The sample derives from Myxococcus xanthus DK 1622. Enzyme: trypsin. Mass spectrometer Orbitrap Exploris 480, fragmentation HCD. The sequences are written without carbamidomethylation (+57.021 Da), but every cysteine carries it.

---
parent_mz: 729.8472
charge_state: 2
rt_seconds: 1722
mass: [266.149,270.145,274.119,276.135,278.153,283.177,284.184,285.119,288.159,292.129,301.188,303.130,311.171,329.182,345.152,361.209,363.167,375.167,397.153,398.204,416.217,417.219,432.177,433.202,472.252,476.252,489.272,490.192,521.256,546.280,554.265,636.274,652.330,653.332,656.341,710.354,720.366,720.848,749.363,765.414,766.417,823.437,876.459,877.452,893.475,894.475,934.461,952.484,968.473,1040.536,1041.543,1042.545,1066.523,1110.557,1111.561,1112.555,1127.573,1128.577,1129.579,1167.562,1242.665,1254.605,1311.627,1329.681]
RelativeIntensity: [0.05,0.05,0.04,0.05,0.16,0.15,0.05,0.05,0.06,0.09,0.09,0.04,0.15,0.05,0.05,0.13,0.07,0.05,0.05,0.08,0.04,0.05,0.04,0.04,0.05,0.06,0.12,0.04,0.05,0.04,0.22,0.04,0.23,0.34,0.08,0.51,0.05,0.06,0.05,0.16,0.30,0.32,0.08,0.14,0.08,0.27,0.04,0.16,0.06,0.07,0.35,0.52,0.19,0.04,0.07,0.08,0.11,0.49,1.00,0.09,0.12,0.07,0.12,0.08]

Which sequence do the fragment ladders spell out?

Precursor: m/z 729.8472; charge: 2+; neutral mass: 1457.680 Da.

y series, read from the C-terminus, starting from water plus a proton (19.018):
y2 278.153: +259.135 = a mass that would fit K + M
y4 554.265: +276.112 = a mass that would fit E + F
y5 653.332: +99.067 = V
y6 710.354: +57.022 = G
y7 823.437: +113.083 = L/I
y8 952.484: +129.047 = E
y9 1066.523: +114.039 = N
y10 1167.562: +101.039 = T
y11 1254.605: +87.043 = S
y12 1311.627: +57.022 = G
Last y ion to MH+: 147.06 = F

These singly charged ions give only part of the sequence: FGSTNELGV<276.112><259.135>. L stands for leucine or isoleucine, which have the same mass.

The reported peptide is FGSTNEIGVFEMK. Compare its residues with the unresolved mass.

The gap of 276.112 is FE, calculated 276.111.
The gap of 259.135 is MK, calculated 259.135.
Calculated mass 1457.686 Da; observed 1457.680 Da.

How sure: 99%
Annotation:
278.15: y2+
554.27: y4+
653.33: y5+
710.35: y6+
823.44: y7+
952.48: y8+
1066.52: y9+
1167.56: y10+
1254.61: y11+
1311.63: y12+
292.13: b3+
274.12: b3-H2O+
375.17: b4-H2O+
490.19: b5-NH3+
720.85: prec-H2O++
285.12: internal STN-H2O
303.13: internal STN